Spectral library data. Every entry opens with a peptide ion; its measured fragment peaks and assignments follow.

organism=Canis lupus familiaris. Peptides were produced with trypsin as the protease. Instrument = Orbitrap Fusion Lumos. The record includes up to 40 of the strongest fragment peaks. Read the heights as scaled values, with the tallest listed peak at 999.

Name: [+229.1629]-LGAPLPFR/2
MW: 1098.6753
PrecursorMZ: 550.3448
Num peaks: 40
110.071 52
158.093 68 y1-NH3
173.149 54
175.119 548 y1
186.153 50
217.134 235 int PF-CO
229.167 53
230.170 827 whole tag
245.129 163 int PF
246.036 123
262.155 92
274.032 127
305.161 184 y2-NH3
315.260 280 a1
343.254 315 b1
359.209 89
376.276 60
389.059 90
400.277 234 b2
402.214 728 y3-NH3
419.240 192 y3
434.262 52
443.319 192 a3
446.079 68
471.314 999 b3
555.362 206
568.366 244 b4
612.353 75 y5-NH3
629.377 357 y5
653.455 578 a5
681.450 942 b5
700.415 72 y6
711.454 60
757.437 719 y7
870.521 276
897.580 111 a7
925.568 140 b7
927.540 175
941.557 268
944.568 767
Match probability: 99%

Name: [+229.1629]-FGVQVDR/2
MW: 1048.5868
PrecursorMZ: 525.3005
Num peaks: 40
101.071 43 imm(Q)
110.071 39
112.087 47 imm(R-NH3)
116.071 37
158.056 52
158.093 127 y1-NH3
173.150 38
175.119 999 y1
183.113 40
186.153 36
228.135 48 int VQ
230.170 484 whole tag
255.109 43
273.120 170 y2-NH3
285.156 74 int GVQ
290.146 58 y2
349.244 126 a1
372.188 38 y3-NH3
376.277 34
377.239 132 b1
389.216 32 y3
434.261 306 b2
500.248 39 y4-NH3
505.335 181 a3
533.329 612 b3
550.356 100
616.341 38 y5
633.394 95 a4
661.389 652 b4
673.364 297 y6
732.462 48 a5
760.457 147 b5
803.498 36
820.433 224
874.444 64
875.482 457 b6
877.455 111
891.470 329
894.480 500
1031.585 50
Match probability: 99%

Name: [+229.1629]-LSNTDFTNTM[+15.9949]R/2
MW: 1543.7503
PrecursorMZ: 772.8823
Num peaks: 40
120.081 23 imm(F)
121.217 17
125.979 18
143.609 18
156.815 19
158.093 23 y1-NH3
159.134 17
175.119 44 y1
177.076 21
179.906 23
182.399 24
230.170 273 whole tag
232.140 69
315.259 82 a1
343.253 53 b1
363.052 24
403.075 23
417.375 24
422.036 23
430.286 38 b2
456.220 22
494.163 28
603.306 31
699.364 27
718.868 66
721.363 190 y6-CH4SO
731.878 50
735.859 27
740.884 999 precursor-CH4SO++
760.404 212 b5
763.814 28
765.375 40
907.472 77 b6
1008.520 35 b7
1122.563 41 b8
1138.515 89 y10-CH4SO
1251.607 35
1322.635 90
1323.634 215
1326.644 69
Match probability: 99%

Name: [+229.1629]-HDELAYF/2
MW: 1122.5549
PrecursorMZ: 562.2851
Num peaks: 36
119.049 15
120.081 103 imm(F)
136.076 593 imm(Y)
166.086 125 y1
173.150 20
206.081 10
207.113 70 int AY-CO
230.170 128 whole tag
235.108 17 int AY
241.632 65
292.156 87
297.147 13
312.124 11
329.150 82 y2
339.234 16 a1
339.693 27
348.698 79
353.690 19 b4-H2O++
362.695 208 b4++
367.229 84 b1
376.276 47
384.256 13
398.214 29 b5++
433.297 12
482.257 246 b2
544.329 19
583.305 70 a3
611.299 999 b3
696.389 141 a4
723.397 14
724.384 475 b4
751.430 12
767.426 81 a5
795.421 422 b5
930.490 28 a6
958.484 19 b6
Match probability: 99%

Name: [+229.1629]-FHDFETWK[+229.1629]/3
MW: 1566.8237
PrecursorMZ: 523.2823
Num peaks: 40
110.071 60 imm(H)
120.081 132 imm(F)
159.092 79 imm(W)
230.170 219 whole tag
235.108 46 int DF-CO
260.140 26
263.102 26 int DF
273.168 90 y2-NH3++
279.174 87
300.053 26
301.168 27
327.072 132
345.083 81
349.244 44 a1
363.093 40
365.698 30
376.276 459 y1
377.239 160 b1
388.701 77 b4++
402.255 24
430.219 24
431.283 26
439.224 31
444.217 24 b5-H2O++
445.098 103
453.222 82 b5++
459.313 35
479.954 24
486.302 282 a2
514.298 408 b2
516.621 25
562.356 312 y2
629.325 999 b3
663.405 253 y3
748.399 205 a4
774.437 52 y4-H2O
776.396 46 b4
792.449 67 y4
905.440 45 b5
988.476 36 b6-H2O
Match probability: 99%

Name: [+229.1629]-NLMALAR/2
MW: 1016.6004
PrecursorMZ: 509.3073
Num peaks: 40
110.071 57
136.076 103
157.134 47
158.092 171 y1-NH3
175.119 545 y1
186.153 74
188.159 52
229.130 130 y2-NH3
230.170 382 whole tag
246.156 58 y2
248.180 52
298.054 82
316.169 97 int LMA
326.049 61
344.214 245 b1
376.277 133
378.313 47
384.078 48
405.129 159
422.217 59
423.139 595
429.303 139 a2
430.278 80 y4
457.298 363 b2
491.288 49
502.664 52
561.320 135 y5
588.340 584 b3
631.382 116 a4
659.377 999 b4
674.402 142 y6
744.465 97 a5
772.461 437 b5
786.180 57
788.445 149
843.495 115 b6
845.465 87
859.484 191
862.495 539
999.601 103
Match probability: 99%